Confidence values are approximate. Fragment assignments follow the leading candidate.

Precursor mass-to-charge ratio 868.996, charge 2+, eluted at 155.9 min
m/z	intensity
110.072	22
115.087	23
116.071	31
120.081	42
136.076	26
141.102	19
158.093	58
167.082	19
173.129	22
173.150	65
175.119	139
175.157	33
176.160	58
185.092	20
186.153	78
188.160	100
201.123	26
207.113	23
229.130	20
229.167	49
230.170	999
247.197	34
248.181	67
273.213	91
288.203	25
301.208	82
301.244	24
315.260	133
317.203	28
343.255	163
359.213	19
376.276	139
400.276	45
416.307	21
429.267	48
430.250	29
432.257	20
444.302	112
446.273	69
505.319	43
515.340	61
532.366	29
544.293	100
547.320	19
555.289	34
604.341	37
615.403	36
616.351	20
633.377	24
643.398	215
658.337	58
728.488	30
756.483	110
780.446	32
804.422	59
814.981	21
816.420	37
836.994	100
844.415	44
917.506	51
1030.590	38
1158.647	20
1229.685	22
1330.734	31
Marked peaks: 175.119 -> y1 +R, 288.203 -> y2 +L, 446.273 -> y4 +AS, 547.320 -> y5 +T, 343.255 -> b1 +(+229.16)-L, 444.302 -> b2 +T, 515.340 -> b3 +A, 643.398 -> b4 +Q, 756.483 -> b5 +I, 158.093 -> y1-NH3, 804.422 -> y8-CH4SO, 917.506 -> y9-CH4SO, 1030.590 -> y10-CH4SO, 1158.647 -> y11-CH4SO, 1229.685 -> y12-CH4SO, 1330.734 -> y13-CH4SO, 315.260 -> a1, 416.307 -> a2, 615.403 -> a4, 728.488 -> a5, 836.994 -> parent-CH4SO++, 230.170 -> tag ion
Shortlist:
#1 (+229.16)-LTAQIISSM(+15.99)TASLR	99%
Modified residues: a TMT 6/10/11-plex tag on the N-terminus and oxidation on M9
Formula: C71[13C]4H134N19[15N]O24S
Bond coverage: 9 of 13
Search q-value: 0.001
Looks chimeric with: (+229.16)-AQDNWIFQEK(+229.16) (2+, m/z 868.97): 376.276 -> y1, 429.267 -> b2, 505.319 -> y2, 544.293 -> b3, 633.377 -> y3, 658.337 -> b4, 780.446 -> y4, 844.415 -> b5

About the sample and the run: This one is from Emiliania huxleyi. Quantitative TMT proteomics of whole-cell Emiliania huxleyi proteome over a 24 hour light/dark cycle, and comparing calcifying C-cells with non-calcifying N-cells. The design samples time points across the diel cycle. Proteins were proteolysed with trypsin. Acquisition: HCD on Q Exactive HF.